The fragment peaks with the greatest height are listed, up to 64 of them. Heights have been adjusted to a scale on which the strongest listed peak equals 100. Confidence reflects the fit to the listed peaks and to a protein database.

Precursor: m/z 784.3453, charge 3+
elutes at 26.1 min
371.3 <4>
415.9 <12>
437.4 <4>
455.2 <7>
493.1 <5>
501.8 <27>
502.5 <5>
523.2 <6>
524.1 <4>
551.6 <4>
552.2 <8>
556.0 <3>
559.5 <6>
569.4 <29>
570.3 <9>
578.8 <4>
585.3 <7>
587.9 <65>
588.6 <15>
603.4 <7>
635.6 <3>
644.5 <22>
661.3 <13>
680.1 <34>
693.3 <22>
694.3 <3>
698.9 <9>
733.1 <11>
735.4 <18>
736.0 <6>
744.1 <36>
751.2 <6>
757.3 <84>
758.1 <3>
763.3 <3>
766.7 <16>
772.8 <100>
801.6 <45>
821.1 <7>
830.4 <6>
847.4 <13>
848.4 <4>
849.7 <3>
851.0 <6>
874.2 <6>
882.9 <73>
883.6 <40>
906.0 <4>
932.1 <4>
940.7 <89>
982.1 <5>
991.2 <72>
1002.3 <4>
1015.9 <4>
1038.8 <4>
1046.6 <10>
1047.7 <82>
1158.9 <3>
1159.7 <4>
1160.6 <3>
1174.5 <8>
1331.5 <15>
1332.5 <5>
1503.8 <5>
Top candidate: QELTDYDQAIGDGDHGINM(ox)SR [near certain]
Theoretical neutral mass: 2350.0132 Da
Precursor mass error: +0.4 ppm
Bonds covered: 13 of 20
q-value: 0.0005
Precursor neutral mass: 2350.014 Da
Annotated peaks:
371.3 <4> b3
415.9 <12> y7^2
437.4 <4> none
455.2 <7> b4-17
493.1 <5> none
501.8 <27> y9^2
502.5 <5> none
523.2 <6> y4
524.1 <4> none
551.6 <4> none
552.2 <8> none
556.0 <3> none
559.5 <6> none
569.4 <29> b5-18
570.3 <9> none
578.8 <4> none
585.3 <7> none
587.9 <65> y11^2
588.6 <15> none
603.4 <7> none
635.6 <3> none
644.5 <22> y12^2
661.3 <13> y18^3
680.1 <34> y13^2
693.3 <22> y6
694.3 <3> y6 iso1
698.9 <9> y19^3
733.1 <11> b6-17
735.4 <18> none
736.0 <6> none
744.1 <36> y14^2
751.2 <6> none
757.3 <84> none
758.1 <3> none
763.3 <3> none
766.7 <16> none
772.8 <100> none
801.6 <45> y15^2
821.1 <7> none
830.4 <6> y7
847.4 <13> b7-18
848.4 <4> none
849.7 <3> none
851.0 <6> none
874.2 <6> none
882.9 <73> y16^2
883.6 <40> none
906.0 <4> b17-18^2
932.1 <4> none
940.7 <89> y17^2
982.1 <5> none
991.2 <72> y18^2
1002.3 <4> y9
1015.9 <4> none
1038.8 <4> none
1046.6 <10> b9-18
1047.7 <82> y19^2
1158.9 <3> none
1159.7 <4> none
1160.6 <3> none
1174.5 <8> y11
1331.5 <15> b12-18
1332.5 <5> b12-18 iso1
1503.8 <5> none

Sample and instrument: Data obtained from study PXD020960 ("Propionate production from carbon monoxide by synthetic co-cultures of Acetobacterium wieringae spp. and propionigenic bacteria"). Species listed for the study: Acetobacterium wieringae and Anaerotignum neopropionicum DSM 3847. Experimental condition: strain: Acetobacterium wieringae strain JM + Anaerotignum neopropionicum DSM 3847; material: cell pellet; treatment: carbon monoxide with 20 mM acetate; medium: basal medium with 1 mM formate, 0.1 g/L yeast extract, 20 mM acetate, CO/N2/CO2 (50:30:20) headspace; time: day 15; extract: SDS lysate, in-gel trypsin digest; fraction: gel slice 3. Enzyme used for proteolysis: trypsin. Fragmentation by CID; spectra measured on LTQ Orbitrap. Fragments were measured at unit resolution, so match them within 0.5 m/z.